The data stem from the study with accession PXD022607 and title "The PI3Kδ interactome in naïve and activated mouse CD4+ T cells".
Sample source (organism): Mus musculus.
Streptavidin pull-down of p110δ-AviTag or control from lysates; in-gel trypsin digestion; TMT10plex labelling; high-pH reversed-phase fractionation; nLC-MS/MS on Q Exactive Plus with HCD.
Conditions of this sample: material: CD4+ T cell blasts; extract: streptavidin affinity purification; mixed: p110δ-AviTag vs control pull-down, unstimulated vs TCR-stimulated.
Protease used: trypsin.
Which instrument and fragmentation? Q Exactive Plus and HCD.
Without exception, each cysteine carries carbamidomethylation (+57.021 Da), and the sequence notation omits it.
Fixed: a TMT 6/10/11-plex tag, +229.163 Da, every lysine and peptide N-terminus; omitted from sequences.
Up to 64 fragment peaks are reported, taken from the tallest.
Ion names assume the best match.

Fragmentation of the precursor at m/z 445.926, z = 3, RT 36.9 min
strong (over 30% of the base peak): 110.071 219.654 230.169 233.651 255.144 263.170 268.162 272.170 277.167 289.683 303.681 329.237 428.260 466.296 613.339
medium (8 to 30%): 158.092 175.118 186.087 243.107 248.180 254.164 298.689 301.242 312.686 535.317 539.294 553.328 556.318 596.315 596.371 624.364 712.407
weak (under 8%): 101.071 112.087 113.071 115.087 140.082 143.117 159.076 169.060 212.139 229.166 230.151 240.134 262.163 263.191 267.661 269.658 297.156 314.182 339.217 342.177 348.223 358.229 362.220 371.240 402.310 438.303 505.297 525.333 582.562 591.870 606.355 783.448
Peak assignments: 175.118 [y1 +R], 272.170 [y2 +P], 371.240 [y3 +V], 428.260 [y4 +G], 556.318 [y5 +Q], 613.339 [y6 +G], 712.407 [y7 +V], 783.448 [y8 +A], 329.237 [b1 +V], 466.296 [b2 +H], 233.651 [b2++], 553.328 [b3 +S], 277.167 [b3++], 624.364 [b4 +A], 312.686 [b4++], 362.220 [b5++ +V], 158.092 [y1-NH3], 255.144 [y2-NH3], 539.294 [y5-NH3], 596.315 [y6-NH3], 535.317 [b3-H2O], 268.162 [b3-H2O++], 606.355 [b4-H2O], 303.681 [b4-H2O++], 301.242 [a1], 438.303 [a2], 525.333 [a3], 596.371 [a4], 159.076 [int SA], 186.087 [int GQ], 243.107 [int GQG], 342.177 [int VGQG], 101.071 [imm. Q], 110.071 [imm. H], 112.087 [imm. R-NH3], 230.169 [whole tag]
Match: VHSAVGQGVPR
Confidence: 0.99
Modifications: only the fixed ones
Molecular formula: C55[13C]4H99N18[15N]O16
Intensity explained: 79%
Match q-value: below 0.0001
Taxon: Mus musculus
Stretches of unproven order: none